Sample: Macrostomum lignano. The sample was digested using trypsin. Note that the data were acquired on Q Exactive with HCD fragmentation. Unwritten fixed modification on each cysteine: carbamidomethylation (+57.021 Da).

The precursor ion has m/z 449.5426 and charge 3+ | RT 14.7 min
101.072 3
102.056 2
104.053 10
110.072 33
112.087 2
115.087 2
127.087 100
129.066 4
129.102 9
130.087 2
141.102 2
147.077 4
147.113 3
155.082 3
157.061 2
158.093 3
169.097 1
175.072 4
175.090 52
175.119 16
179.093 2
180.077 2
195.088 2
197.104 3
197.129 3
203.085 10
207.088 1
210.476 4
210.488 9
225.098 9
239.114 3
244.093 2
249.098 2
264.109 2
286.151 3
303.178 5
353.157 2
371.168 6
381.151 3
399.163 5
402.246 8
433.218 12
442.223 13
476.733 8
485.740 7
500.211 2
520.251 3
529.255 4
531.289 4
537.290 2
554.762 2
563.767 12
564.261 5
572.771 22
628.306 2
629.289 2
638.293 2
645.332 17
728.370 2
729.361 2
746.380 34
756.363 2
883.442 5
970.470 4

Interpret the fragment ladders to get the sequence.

The neutral mass of the precursor (m/z 449.5426, 3+) is 1345.606 Da.

Starting from water plus a proton (19.018), the y series reads from the C-terminus:
y1 175.119: +156.101 = R
y2 303.178: +128.059 = Q
y3 402.246: +99.068 = V
y4 531.289: +129.043 = E
y5 645.332: +114.043 = N
y6 746.380: +101.048 = T
y7 883.442: +137.062 = H
y8 970.470: +87.028 = S
MH+ - last y ion: 376.14 = a gap (residues unknown)

The steps fix {376.14}SHTNEVQR, where a mass stands for residues that they leave open.

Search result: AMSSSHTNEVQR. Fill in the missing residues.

376.14 Da is AMSS, whose residues add up to 376.142.
The peptide's calculated mass is 1345.604 Da.

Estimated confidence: 0.99
Ion assignments: 175.119 -> y_1; 303.178 -> y_2; 402.246 -> y_3; 531.289 -> y_4; 645.332 -> y_5; 746.380 -> y_6; 883.442 -> y_7; 442.223 -> y_7^2; 970.470 -> y_8; 485.740 -> y_8^2; 529.255 -> y_9^2; 572.771 -> y_10^2; 638.293 -> y_11^2; 203.085 -> b_2; 158.093 -> y_1-17; 286.151 -> y_2-17; 628.306 -> y_5-17; 728.370 -> y_6-18; 433.218 -> y_7-18^2; 476.733 -> y_8-18^2; 520.251 -> y_9-18^2; 563.767 -> y_10-18^2; 564.261 -> y_10-17^2; 629.289 -> y_11-18^2; 175.090 -> a_2; 147.077 -> SS-28 internal; 157.061 -> SS-18 internal; 175.072 -> SS internal; 197.104 -> SH-28 internal; 207.088 -> SH-18 internal; 225.098 -> SH internal; 239.114 -> HT internal; 244.093 -> NE internal; 353.157 -> HTN internal; 399.163 -> SSSH internal; 101.072 -> imm(Q); 102.056 -> imm(E); 104.053 -> imm(M); 110.072 -> imm(H); 112.087 -> imm(R-17)